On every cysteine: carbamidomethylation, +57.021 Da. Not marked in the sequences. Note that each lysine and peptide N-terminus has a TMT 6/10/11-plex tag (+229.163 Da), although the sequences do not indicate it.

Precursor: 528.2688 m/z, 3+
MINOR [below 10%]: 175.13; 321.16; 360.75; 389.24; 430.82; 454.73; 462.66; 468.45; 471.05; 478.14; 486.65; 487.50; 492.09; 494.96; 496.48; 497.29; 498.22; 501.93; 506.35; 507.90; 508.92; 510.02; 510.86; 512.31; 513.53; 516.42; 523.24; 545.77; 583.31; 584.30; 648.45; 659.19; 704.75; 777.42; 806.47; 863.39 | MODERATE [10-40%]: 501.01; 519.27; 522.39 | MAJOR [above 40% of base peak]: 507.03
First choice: AQTEM(ox)GHGTHLR (prob. 99%)
Mods: oxidation on M5
Molecular formula: C62[13C]4H108N21[15N]O21S
Error: -2.5 ppm
Backbone bonds with an ion: 6 of 11
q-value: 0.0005
From protein: Peroxisomal acyl-coenzyme A oxidase 1 (Acox1, P07872)
Protein's organism: Rattus norvegicus
Neutral mass: 1581.785 Da
Cleavage: one end was not made by the enzyme
Annotated peaks:
360.75,y6^2+
462.66,y8^2+
501.01,b7^2+
522.39,precursor-H2O^3+
583.31,y5
584.30,y5 M+1
648.45,b10^2+
659.19,b4
704.75,b11^2+
777.42,y7

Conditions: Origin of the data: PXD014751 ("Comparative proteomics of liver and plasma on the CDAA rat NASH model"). Sample species: Rattus norvegicus. Digestion of the proteins employed trypsin. Fragmentation: CID; instrument: Orbitrap Fusion Lumos. The fragment scans are low resolution (about ±0.5 m/z).